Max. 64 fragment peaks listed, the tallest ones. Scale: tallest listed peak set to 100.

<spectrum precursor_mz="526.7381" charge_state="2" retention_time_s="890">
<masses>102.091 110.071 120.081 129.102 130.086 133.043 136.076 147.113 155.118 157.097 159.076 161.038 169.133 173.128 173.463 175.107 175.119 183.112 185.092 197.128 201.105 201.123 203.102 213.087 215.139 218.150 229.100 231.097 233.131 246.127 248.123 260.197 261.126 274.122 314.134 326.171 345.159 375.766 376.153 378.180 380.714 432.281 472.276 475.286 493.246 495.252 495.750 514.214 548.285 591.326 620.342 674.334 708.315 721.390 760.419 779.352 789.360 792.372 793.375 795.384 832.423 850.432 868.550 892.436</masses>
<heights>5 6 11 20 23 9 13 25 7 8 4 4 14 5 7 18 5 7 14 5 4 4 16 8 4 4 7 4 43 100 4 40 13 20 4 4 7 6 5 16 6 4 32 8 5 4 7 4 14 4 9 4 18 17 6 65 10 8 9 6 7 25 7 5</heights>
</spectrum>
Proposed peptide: C[Carbamidomethyl]IAC[Carbamidomethyl]GIC[Carbamidomethyl]AK (0.50) or C[Carbamidomethyl]IAC[Carbamidomethyl]GLC[Carbamidomethyl]AK (0.50)
Peak assignments (best match): 246.127 = a2 | 779.352 = y7 | 147.113 = y1 | 130.086 = y1-NH3 | 129.102 = y1-H2O | 274.122 = b2 | 708.315 = y6 | 378.180 = y3 | 548.285 = y5 | 133.043 = a1 | 345.159 = b3 | 892.436 = y8 | 218.150 = y2 | 201.123 = y2-NH3

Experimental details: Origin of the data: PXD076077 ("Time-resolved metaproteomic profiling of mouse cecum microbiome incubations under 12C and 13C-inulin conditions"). Digestion of the proteins employed trypsin. Spectra were acquired by HCD fragmentation; the instrument was Orbitrap Fusion.